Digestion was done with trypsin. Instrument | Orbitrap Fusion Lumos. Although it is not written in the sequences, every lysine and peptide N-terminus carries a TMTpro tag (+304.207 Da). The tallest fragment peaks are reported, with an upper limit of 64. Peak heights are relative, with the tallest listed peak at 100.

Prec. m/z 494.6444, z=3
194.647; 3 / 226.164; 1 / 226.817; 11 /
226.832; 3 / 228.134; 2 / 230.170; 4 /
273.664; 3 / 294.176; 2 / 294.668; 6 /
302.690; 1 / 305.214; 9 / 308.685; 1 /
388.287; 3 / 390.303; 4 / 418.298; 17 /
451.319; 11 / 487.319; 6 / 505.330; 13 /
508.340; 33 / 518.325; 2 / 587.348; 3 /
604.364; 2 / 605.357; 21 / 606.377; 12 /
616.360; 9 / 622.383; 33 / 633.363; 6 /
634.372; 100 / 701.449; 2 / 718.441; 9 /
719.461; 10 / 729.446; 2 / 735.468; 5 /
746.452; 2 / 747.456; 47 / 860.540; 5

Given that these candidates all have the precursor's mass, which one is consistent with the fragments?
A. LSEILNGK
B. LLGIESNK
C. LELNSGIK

LSEILNGK (A). Totals of matched b and y ions: 10 for A, 3 for B and 3 for C.

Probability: 0.99
Fragment assignments: 226.16 y1++; 228.13 internal LN; 305.21 tag ion; 390.30 a1+; 418.30 b1+; 451.32 y1+; 487.32 b2-H2O+; 505.33 b2+; 508.34 y2+; 605.36 y3-NH3+; 606.38 a3+; 616.36 b3-H2O+; 622.38 y3+; 634.37 b3+; 718.44 y4-NH3+; 719.46 a4+; 729.45 b4-H2O+; 735.47 y4+; 747.46 b4+; 860.54 b5+